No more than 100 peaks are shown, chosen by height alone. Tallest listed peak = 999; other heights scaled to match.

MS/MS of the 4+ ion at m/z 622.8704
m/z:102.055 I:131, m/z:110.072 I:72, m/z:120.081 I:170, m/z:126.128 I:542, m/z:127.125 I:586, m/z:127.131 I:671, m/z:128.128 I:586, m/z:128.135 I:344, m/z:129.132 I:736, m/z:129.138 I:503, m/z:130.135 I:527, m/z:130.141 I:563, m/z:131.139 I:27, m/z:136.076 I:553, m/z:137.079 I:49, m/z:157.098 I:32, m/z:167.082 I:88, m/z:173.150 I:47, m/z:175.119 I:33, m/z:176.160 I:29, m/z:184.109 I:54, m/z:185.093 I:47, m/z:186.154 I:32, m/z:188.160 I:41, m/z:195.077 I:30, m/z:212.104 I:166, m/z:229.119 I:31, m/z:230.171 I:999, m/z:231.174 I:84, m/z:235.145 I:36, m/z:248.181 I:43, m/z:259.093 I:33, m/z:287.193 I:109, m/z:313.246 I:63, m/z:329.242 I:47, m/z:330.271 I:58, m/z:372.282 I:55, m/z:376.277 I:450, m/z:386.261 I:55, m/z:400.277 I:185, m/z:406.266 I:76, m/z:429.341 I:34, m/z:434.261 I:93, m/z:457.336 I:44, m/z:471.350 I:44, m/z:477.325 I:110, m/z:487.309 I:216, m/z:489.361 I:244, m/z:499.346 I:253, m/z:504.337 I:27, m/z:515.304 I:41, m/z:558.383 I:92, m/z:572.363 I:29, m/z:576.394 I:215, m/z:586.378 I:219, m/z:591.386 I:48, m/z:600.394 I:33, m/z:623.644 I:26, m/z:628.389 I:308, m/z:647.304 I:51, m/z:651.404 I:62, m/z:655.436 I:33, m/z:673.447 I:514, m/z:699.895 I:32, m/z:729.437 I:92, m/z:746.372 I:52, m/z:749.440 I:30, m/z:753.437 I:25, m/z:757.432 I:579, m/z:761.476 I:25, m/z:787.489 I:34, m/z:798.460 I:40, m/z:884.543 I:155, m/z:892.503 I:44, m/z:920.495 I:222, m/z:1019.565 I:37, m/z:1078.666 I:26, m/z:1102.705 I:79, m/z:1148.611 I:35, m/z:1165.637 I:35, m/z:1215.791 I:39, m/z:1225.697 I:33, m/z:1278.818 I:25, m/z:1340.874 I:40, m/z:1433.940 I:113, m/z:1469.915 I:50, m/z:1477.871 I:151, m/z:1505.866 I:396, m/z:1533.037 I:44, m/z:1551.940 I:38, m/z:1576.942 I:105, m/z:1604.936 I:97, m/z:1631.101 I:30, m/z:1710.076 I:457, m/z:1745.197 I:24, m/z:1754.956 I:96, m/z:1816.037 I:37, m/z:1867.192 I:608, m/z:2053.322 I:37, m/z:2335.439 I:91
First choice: [+229.1629]-GLVEEYVEK[+229.1629]VPNPSLK[+229.1629] (confidence 0.99)
PTMs: a TMT 6/10/11-plex tag on the N-terminus, a TMT 6/10/11-plex tag on K9 and a TMT 6/10/11-plex tag on K16 | Calculated mass: 2487.4557 Da | Share of listed intensity explained: 80% | Cleavages seen: 15 of 15 | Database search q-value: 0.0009 | From protein: Mapk-regulated corepressor-interacting protein 1 (MCRIP1, C9JLW8) | Residues: 61-76 | Measured neutral mass: 2487.452 Da | Order not shown by the fragments: none
Annotated peaks:
102.055	imm E
126.128	reporter ion
127.125	reporter ion
127.131	reporter ion
128.128	reporter ion
128.135	reporter ion
129.132	reporter ion
129.138	reporter ion
130.135	reporter ion
130.141	reporter ion
131.139	reporter ion
136.076	imm Y
137.079	imm Y 13C
157.098	internal-PS-CO
167.082	internal-PS-H2O
184.109	internal-PN-CO
185.093	internal-PS
212.104	internal-PN
229.119	internal-VE
230.171	intact tag
231.174	intact tag 13C
259.093	internal-EE
287.193	b1
372.282	a2
376.277	y1
400.277	b2
429.341	internal-K[+229.1629]V-CO
434.261	y6-NH3 2+
457.336	internal-K[+229.1629]V
471.350	a3
487.309	internal-EK[+229.1629]
489.361	y2
499.346	b3
558.383	y3-H2O
576.394	y3
586.378	internal-VEK[+229.1629]
600.394	a4
628.389	b4
655.436	y4-H2O
673.447	y4
729.437	a5
749.440	internal-YVEK[+229.1629]
753.437	b9 2+
757.432	b5
787.489	y5
884.543	y6
892.503	a6
920.495	b6
1019.565	b7
1148.611	b8
1340.874	y8
1469.915	y9
1477.871	a9
1505.866	b9
1576.942	a10
1604.936	b10
1816.037	b12

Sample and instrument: The sample analysed here came from Homo sapiens. The sample: strain: iPSC line with NKX2-1 GFP and SFTPC tdTomato reporters; material: iPSC-derived alveolar epithelial type 2 cells; genotype: doxycycline-inducible KRAS G12D in AAVS1; extract: whole proteome; tmt mix: doxycycline vs vehicle. For digestion, trypsin was used. Instrument used: Q Exactive HF-X. Note that fragments of known charge are reported as if singly charged.